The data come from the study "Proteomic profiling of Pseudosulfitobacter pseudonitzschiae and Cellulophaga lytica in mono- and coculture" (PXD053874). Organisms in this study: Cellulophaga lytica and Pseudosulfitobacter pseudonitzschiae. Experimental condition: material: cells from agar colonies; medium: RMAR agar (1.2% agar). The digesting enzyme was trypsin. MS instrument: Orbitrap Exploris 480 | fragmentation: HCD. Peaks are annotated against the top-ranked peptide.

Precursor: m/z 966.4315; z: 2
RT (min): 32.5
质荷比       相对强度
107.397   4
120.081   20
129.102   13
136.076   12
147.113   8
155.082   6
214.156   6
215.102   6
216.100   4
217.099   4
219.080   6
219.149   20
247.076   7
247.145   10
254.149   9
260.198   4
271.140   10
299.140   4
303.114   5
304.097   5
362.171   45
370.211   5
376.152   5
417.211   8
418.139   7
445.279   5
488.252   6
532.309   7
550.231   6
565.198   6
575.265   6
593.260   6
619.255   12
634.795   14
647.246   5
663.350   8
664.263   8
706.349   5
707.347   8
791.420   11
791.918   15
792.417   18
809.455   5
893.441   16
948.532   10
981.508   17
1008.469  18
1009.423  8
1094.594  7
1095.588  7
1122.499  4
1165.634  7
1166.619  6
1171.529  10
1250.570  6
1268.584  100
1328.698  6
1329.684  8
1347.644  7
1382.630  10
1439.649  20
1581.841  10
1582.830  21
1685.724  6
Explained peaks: 147.113 (y1) | 260.198 (y2) | 445.279 (y4) | 532.309 (y5) | 663.350 (y6) | 893.441 (y8) | 1008.469 (y9) | 1171.529 (y10) | 1268.584 (y11) | 634.795 (y11++) | 1382.630 (y12) | 1439.649 (y13) | 1685.724 (y15) | 247.145 (b2) | 362.171 (b3) | 550.231 (b5) | 129.102 (y1-H2O) | 1250.570 (y11-H2O) | 647.246 (b6-NH3) | 219.149 (a2) | 215.102 (int VD) | 219.080 (int MS) | 247.076 (int DM) | 303.114 (int MGN) | 304.097 (int DMG) | 376.152 (int PYD) | 418.139 (int DMGN) | 120.081 (immonium F) | 136.076 (immonium Y)
Leading candidate: FVDMGNPYDTEMSNAIK
Posterior probability: 0.99
Alternative assignments: none
Modifications: none | Chemical formula: C83H126N20O29S2 | Theoretical neutral mass: 1930.8441 Da | Intensity explained: 59% | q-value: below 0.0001 | Organism: Cellulophaga lytica | Precursor neutral mass: 1930.848 Da